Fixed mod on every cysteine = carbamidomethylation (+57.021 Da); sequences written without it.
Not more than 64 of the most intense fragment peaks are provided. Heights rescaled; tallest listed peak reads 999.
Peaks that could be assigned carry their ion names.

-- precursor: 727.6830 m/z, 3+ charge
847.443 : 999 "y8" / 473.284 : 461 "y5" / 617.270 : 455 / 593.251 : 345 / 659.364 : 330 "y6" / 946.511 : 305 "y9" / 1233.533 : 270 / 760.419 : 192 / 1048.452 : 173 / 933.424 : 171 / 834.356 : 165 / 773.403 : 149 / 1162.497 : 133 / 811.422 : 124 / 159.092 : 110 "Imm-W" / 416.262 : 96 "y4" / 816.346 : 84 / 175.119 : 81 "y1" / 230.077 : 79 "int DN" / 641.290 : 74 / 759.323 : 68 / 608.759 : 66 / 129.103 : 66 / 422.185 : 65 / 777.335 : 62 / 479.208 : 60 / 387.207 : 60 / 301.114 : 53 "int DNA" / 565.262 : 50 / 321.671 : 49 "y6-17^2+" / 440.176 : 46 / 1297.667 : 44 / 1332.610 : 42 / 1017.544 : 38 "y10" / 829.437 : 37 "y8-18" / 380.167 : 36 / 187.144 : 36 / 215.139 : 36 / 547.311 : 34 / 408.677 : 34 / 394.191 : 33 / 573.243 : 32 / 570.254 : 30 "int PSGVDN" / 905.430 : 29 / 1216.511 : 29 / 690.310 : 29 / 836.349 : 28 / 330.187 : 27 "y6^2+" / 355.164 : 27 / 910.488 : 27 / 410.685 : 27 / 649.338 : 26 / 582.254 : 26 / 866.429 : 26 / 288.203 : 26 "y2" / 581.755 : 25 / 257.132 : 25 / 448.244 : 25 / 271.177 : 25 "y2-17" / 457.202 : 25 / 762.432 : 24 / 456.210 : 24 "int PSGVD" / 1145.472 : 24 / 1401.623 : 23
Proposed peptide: [+42.0106]-MIHGNPSGVDNAVSTWGGALR
How sure: fairly high
Other possibilities: none close
PTMs: acetylation on the N-terminus | Formula: C93H145N29O30S | Calculated monoisotopic mass: 2180.0433 Da | Intensity explained: 43% | Observed mass: 2180.027 Da | Residues whose order the peaks leave open: M1-N11, S14-T15, G18-A19

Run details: The analysed material came from Homo sapiens. The digesting enzyme was trypsin. Which fragmentation method? HCD.